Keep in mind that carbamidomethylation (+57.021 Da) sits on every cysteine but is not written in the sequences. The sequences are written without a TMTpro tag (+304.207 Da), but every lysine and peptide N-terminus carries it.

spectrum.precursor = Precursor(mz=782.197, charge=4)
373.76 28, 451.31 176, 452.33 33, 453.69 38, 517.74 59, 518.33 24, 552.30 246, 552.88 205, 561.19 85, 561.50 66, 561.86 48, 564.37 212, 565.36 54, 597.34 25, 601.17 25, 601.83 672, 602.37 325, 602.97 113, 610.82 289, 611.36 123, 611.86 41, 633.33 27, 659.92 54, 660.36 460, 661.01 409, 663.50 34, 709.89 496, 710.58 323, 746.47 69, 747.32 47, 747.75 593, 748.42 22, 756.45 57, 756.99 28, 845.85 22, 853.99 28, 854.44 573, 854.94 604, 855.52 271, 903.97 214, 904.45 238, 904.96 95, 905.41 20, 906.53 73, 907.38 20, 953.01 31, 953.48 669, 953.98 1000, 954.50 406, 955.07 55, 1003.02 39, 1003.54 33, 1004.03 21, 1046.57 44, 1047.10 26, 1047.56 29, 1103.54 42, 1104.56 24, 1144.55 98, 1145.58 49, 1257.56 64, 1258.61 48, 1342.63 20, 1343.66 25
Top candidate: ITNLCQSVVVPVPVFGDVSM(ox)VLK
Confidence: very strong
Competing matches: n/a
Formula: C129[13C]14H239N29[15N]4O39S2
Explained intensity: 38%
Backbone bonds with an ion: 12 of 22
Protein: Cholesterol esterase (KY5_5546, A0A291QGF0)
Location: 86-108
Taxon: Streptomyces formicae
Precursor neutral mass: 3124.759 Da
Peak labels: {"451.31": "y1", "564.37": "y2", "663.50": "y3", "756.45": "y11++", "854.94": "y13++", "904.45": "y14++", "953.98": "y15++", "1003.02": "y16++", "1046.57": "y17++", "633.33": "b3", "746.47": "b4", "906.53": "b5", "610.82": "b8++", "660.36": "b9++", "709.89": "b10++", "1103.54": "b7-H2O", "452.33": "y1 iso1", "565.36": "y2 iso1", "907.38": "b5 iso1"}

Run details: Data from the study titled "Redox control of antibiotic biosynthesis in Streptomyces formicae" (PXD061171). The sample under study is from Streptomyces formicae. The sample: material: whole-cell biomass; medium: SFM agar; time: 5 days growth. Peptides were produced with trypsin as the protease. Spectra were recorded on Orbitrap Eclipse using CID fragmentation. Fragment tolerance: 0.5 m/z.